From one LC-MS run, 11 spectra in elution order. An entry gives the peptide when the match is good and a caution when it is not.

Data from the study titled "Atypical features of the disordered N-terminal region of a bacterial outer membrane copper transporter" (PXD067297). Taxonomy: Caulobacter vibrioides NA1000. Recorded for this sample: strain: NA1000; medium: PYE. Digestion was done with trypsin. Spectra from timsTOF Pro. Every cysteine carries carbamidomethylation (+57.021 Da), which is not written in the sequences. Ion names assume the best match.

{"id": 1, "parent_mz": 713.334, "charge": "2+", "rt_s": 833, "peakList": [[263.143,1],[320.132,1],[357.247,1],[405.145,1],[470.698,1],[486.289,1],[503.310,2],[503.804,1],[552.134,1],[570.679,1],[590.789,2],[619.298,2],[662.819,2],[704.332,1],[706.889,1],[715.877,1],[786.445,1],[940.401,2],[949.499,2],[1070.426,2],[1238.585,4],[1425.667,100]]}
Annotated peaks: 357.247 y3, 470.698 b9²⁺, 486.289 y4, 590.789 y10²⁺, 619.298 y11²⁺, 662.819 y12²⁺, 704.332 parent-H2O²⁺, 786.445 y7, 940.401 b9, 949.499 y8, 1425.667 parent
Likeliest peptide: TSGCAYKGDEPIK
Confidence in the match: highly likely, 90%
Calculated mass: 1424.6606 Da; From protein: Tat pathway signal sequence domain protein (CCNA_03909, A0A0H3ID02); Residues: 101-113

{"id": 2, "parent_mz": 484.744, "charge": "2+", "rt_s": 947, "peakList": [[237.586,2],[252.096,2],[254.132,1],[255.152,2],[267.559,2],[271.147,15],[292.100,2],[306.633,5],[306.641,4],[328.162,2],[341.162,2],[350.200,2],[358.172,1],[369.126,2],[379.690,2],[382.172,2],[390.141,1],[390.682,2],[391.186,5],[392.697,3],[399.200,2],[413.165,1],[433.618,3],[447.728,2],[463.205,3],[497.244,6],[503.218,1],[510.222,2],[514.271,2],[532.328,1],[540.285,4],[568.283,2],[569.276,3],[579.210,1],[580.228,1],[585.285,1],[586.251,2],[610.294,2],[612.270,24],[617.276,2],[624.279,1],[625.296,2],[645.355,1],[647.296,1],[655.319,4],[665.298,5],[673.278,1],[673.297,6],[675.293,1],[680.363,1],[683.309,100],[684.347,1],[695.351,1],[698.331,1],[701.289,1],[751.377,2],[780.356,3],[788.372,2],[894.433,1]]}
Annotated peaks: 271.147 b2, 306.641 b5²⁺, 382.172 b7-NH3²⁺, 390.682 b7²⁺, 413.165 PEDA internal, 497.244 b4, 612.270 b5, 665.298 b6-H2O, 683.309 b6, 698.331 y7, 780.356 b7
Likeliest peptide: NRPEDAPIG
Confidence in the match: highly likely, 95%
Calculated mass: 967.4723 Da; From protein: DNA-directed RNA polymerase subunit alpha (rpoA, B8H4F8); Residues: 160-168

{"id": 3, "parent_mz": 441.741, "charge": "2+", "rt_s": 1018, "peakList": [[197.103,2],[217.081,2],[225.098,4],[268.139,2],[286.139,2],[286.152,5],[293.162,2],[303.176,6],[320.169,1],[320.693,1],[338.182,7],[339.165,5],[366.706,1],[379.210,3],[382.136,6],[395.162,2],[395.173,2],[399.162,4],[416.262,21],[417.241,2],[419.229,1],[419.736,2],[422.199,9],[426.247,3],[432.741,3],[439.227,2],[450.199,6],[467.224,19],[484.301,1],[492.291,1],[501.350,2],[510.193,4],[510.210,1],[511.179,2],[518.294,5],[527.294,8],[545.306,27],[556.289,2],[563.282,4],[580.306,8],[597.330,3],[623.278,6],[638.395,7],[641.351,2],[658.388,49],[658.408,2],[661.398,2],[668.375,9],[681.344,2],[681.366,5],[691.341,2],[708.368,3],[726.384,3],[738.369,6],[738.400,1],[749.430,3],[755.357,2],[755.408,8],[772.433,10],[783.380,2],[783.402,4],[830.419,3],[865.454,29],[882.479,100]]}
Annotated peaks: none
Likeliest peptide: no confident match

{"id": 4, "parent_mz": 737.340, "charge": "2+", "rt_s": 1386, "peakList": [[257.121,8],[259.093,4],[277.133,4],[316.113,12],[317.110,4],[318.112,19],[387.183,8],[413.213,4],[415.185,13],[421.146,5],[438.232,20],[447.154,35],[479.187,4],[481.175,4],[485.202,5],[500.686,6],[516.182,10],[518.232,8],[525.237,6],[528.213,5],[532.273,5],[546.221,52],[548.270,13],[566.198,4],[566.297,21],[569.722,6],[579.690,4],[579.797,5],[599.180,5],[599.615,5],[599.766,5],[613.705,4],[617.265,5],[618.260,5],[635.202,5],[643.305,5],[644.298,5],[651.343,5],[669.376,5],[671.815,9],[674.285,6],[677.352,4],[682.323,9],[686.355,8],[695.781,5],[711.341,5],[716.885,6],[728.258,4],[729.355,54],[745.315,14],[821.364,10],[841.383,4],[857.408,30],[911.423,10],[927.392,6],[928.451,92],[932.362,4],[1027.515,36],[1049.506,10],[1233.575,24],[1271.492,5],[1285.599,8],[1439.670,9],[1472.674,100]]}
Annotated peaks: 257.121 QGA internal, 259.093 EE internal, 316.113 GEE internal, 318.112 b3, 438.232 y4, 447.154 b4, 528.213 b5-H2O, 546.221 b5, 566.297 y5, 617.265 b6, 643.305 y11²⁺, 671.815 y12²⁺, 729.355 y6, 745.315 b7, 857.408 y7, 911.423 y8-NH3, 928.451 y8, 1027.515 y9, 1285.599 y11
Likeliest peptide: MGEEVAQYQGAYK
Confidence in the match: almost certain, 99%
Calculated mass: 1472.6606 Da; From protein: Pyruvate dehydrogenase E1 component subunit beta (CCNA_01800, A0A0H3C950); Residues: 151-163

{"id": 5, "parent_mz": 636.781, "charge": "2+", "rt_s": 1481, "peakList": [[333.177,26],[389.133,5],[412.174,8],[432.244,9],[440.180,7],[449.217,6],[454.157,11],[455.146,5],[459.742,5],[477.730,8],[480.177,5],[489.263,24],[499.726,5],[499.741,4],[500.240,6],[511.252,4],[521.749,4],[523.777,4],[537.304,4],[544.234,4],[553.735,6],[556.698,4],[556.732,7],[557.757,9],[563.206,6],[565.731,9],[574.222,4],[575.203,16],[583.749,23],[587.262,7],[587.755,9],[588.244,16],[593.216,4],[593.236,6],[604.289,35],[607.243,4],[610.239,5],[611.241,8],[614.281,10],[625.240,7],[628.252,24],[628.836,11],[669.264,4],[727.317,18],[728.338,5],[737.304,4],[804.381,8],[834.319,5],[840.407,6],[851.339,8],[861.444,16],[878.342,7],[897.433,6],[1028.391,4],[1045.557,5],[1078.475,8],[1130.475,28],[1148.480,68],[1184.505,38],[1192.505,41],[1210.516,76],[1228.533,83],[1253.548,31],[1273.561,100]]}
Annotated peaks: 333.177 y3, 432.244 y4, 489.263 y5, 521.749 y10²⁺, 610.239 y6-H2O, 628.252 y6, 727.317 y7, 840.407 y8
Likeliest peptide: DDTTIVDGVGEK, carrying an aluminium ion in place of three protons (+23.958 Da) at an undetermined site
Confidence in the match: about even, 40%

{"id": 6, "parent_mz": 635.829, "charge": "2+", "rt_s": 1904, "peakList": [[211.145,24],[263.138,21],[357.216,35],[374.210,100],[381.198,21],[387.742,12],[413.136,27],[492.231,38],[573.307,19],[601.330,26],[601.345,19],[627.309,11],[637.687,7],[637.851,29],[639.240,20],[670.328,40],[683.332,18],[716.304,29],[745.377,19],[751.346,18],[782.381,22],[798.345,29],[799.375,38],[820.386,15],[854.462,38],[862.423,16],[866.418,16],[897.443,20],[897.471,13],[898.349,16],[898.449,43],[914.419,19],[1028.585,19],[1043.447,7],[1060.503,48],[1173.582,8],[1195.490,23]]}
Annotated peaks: 211.145 b2, 374.210 b3, 601.330 b5, 627.309 parent-NH3²⁺, 670.328 y5, 897.443 y7, 1060.503 y8, 1173.582 y9
Likeliest peptide: PIYVQSCYLK
Confidence in the match: more likely than not, 70%

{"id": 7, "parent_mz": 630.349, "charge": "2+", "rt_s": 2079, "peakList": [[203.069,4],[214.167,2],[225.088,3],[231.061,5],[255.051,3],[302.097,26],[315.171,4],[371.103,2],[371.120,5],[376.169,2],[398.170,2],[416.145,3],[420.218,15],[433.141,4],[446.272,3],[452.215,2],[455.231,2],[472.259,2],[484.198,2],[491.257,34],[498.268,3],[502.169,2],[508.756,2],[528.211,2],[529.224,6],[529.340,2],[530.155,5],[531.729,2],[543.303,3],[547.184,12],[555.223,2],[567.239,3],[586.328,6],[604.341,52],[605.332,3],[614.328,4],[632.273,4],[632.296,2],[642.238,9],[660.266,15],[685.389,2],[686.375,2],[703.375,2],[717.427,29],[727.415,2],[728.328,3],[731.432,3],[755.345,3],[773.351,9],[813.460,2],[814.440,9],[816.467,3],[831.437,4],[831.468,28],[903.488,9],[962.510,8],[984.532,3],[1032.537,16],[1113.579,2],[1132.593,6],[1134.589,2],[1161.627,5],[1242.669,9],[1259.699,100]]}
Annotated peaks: 446.272 y3, 685.389 b6, 703.375 y5, 814.440 b7, 816.467 y6, 903.488 y7, 1032.537 y8, 1113.579 b9, 1259.699 parent
Likeliest peptide: KVESIQEWLK
Confidence in the match: highly likely, 85%
Calculated mass: 1258.6921 Da; From protein: Small ribosomal subunit protein bS16 (rpsP, B8GVS9); Residues: 54-63

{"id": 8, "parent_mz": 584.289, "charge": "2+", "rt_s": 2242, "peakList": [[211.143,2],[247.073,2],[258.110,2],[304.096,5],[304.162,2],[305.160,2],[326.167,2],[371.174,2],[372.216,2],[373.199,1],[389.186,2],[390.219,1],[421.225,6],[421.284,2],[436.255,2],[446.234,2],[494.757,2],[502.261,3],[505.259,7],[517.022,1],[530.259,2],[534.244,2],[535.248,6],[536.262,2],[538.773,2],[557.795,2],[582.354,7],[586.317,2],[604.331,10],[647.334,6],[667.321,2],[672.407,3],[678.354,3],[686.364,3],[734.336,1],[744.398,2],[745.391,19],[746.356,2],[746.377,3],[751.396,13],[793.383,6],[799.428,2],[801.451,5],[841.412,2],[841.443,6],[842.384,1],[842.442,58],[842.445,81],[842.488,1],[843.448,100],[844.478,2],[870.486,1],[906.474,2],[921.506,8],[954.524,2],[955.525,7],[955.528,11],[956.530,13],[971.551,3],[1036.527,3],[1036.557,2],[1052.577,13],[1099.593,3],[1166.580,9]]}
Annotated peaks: 247.073 b2, 304.096 b3, 505.259 y5, 586.317 y6-H2O, 604.331 y6, 751.396 y7, 921.506 y9, 1036.527 y10
Likeliest peptide: MDGLFVDSVGK
Confidence in the match: highly likely, 90%
Calculated mass: 1166.5642 Da; From protein: Lipopolysaccharide export system ATP-binding protein LptB (CCNA_03714, A0A0H3CCX7); Residues: 8-18

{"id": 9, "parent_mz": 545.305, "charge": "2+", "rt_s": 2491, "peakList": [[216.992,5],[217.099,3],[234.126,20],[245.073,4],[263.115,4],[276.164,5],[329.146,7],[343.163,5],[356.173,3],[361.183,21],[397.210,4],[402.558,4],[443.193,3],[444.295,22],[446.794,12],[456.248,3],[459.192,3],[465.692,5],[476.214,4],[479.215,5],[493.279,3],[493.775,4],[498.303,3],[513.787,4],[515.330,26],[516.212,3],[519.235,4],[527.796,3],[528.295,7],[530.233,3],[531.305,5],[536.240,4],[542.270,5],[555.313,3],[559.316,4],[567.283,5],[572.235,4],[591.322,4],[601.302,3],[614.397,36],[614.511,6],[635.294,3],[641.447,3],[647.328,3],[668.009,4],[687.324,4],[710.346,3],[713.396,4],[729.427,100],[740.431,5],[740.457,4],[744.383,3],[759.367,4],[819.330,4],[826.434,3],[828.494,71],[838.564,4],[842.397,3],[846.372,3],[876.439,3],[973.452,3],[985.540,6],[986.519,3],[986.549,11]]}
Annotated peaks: 234.126 a2, 343.163 DVAG internal, 361.183 b3, 444.295 y4, 459.192 b4-NH3, 476.214 b4, 498.303 y5-NH3, 515.330 y5, 614.397 y6, 729.427 y7, 828.494 y8
Likeliest peptide: NFVDVAGLVR
Confidence in the match: almost certain, 99%
Calculated mass: 1088.5978 Da; From protein: Ribosome-binding ATPase YchF (ychF, A0A0H3C709); Residues: 70-79

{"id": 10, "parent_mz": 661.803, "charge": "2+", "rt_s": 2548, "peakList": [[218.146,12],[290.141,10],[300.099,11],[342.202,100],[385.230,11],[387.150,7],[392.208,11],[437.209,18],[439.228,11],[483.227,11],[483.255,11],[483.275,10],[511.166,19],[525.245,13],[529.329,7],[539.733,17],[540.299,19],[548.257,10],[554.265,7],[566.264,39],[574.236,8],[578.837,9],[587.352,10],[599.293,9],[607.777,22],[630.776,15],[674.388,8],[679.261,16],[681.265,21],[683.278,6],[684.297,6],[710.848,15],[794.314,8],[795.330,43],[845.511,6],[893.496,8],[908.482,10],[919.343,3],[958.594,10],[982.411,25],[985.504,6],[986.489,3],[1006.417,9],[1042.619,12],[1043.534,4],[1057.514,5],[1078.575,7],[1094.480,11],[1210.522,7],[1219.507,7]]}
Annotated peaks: 290.141 y2, 342.202 b3, 437.209 y3, 548.257 y4-H2O, 566.264 y4, 795.330 y6, 1094.480 y8
Likeliest peptide: LDLWNDEFDR
Confidence in the match: almost certain, 99%
Calculated mass: 1321.5939 Da; From protein: Ribonuclease 3 (rnc, B8H627); Residues: 144-153

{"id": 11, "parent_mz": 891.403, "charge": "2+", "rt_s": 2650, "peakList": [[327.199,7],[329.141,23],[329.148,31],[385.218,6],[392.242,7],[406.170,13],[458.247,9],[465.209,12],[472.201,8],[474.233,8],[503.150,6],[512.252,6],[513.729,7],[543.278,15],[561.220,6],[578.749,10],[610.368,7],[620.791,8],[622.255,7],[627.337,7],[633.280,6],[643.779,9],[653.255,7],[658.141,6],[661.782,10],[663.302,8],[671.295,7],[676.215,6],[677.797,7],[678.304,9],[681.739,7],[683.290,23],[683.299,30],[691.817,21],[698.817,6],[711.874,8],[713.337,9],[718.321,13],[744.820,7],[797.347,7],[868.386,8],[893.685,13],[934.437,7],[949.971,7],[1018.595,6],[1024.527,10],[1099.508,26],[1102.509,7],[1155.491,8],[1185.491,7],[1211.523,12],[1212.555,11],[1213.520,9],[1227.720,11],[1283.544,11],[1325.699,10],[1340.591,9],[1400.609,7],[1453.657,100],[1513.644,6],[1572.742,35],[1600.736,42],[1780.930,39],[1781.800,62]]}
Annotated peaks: 329.148 y2, 661.782 y11-H2O²⁺, 663.302 b12²⁺, 683.299 y6, 691.817 b13²⁺, 718.321 b14-H2O²⁺, 797.347 y14-H2O²⁺, 1099.508 b10, 1211.523 y10, 1340.591 y11, 1453.657 b14, 1600.736 b15, 1781.800 parent
Likeliest peptide: GIVDGEYDHLPEGAFY
Confidence in the match: highly likely, 85%
Calculated mass: 1780.7944 Da; From protein: ATP synthase subunit beta (atpD, Q9A2V9); Residues: 505-520